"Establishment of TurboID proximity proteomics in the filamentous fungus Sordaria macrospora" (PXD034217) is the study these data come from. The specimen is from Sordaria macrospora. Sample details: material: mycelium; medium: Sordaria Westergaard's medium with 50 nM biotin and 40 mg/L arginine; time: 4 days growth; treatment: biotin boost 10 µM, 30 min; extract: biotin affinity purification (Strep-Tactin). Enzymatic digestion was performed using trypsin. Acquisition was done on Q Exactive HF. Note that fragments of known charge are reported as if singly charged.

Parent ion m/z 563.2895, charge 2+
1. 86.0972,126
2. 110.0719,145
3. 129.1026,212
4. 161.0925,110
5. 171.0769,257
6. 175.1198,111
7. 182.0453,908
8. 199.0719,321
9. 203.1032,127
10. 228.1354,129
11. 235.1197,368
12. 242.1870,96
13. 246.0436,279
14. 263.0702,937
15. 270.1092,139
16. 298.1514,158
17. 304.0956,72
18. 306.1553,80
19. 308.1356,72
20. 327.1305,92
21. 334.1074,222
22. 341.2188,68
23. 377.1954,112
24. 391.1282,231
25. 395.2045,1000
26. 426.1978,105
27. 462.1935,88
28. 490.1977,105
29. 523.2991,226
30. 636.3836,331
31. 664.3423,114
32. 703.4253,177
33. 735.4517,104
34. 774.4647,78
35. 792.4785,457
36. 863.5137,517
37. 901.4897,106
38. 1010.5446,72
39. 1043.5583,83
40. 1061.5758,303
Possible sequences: {"DM(ox)AGVLKPHAA": "high"}
Molecular formula: C48H80N14O15S
Calculated monoisotopic mass: 1124.5648 Da
Explained intensity: 69%
Bonds covered: 9 of 10
Cleavage: one end was not made by the enzyme
Fragment matches:
L/I immonium: 86.0972
H immonium: 110.0719
y2: 161.0925
b2-CH4SO: 199.0719
internal AGV: 228.1354
internal PH: 235.1197
internal LK: 242.1870
b2: 263.0702
b3-CH4SO: 270.1092
y3: 298.1514
internal PHA: 306.1553
b4-CH4SO: 327.1305
b3: 334.1074
internal AGVL: 341.2188
y4-H2O: 377.1954
b4: 391.1282
y4: 395.2045
b5-CH4SO: 426.1978
b5: 490.1977
y5: 523.2991
y6: 636.3836
y7: 735.4517
y8: 792.4785
y9: 863.5137
b9-CH4SO: 901.4897
y10: 1010.5446